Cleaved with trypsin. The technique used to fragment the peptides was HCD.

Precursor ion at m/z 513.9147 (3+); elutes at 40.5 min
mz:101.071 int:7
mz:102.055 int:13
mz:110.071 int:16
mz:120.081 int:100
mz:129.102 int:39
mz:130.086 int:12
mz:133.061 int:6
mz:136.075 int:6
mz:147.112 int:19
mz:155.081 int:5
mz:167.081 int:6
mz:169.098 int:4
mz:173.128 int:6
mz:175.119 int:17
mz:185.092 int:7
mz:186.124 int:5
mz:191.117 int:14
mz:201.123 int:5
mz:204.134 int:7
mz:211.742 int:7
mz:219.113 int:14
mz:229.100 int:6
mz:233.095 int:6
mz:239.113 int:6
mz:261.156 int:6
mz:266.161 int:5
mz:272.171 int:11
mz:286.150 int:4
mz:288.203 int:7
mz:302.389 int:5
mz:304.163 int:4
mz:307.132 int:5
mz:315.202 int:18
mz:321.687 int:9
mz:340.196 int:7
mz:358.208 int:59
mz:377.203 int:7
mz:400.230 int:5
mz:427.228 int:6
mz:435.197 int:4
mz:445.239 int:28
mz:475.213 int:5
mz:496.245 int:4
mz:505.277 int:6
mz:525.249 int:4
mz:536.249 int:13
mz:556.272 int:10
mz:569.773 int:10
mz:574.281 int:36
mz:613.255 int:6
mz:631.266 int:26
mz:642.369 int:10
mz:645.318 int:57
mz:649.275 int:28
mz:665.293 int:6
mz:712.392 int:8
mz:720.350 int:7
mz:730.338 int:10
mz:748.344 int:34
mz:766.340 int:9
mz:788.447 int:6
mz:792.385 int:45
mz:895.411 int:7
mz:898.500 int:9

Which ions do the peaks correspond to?
imm. E 102.06 | imm. F 120.08 | y1-H2O 129.10 | y1-NH3 130.09 | y1 147.11 | int(PG) 155.08 | int(SP-H2O) 167.08 | int(SP) 185.09 | y2-H2O 186.12 | int(FA-CO) 191.12 | y2 204.13 | int(FA) 219.11 | y3 261.16 | y4-H2O 340.20 | y4 358.21 | y5-H2O 427.23 | y5 445.24 | b5 475.21 | y6-H2O 556.27 | y6 574.28 | b7-H2O 631.27 | y7 645.32 | b7 649.28 | a8 720.35 | b8-H2O 730.34 | b8 748.34 | y8 792.39 | b9 895.41

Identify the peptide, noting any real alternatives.
KDSGSSSVFAESPGGK
Assignment confidence: 99%
Lower-ranked matches: -

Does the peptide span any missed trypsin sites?
The count is 1, after K1.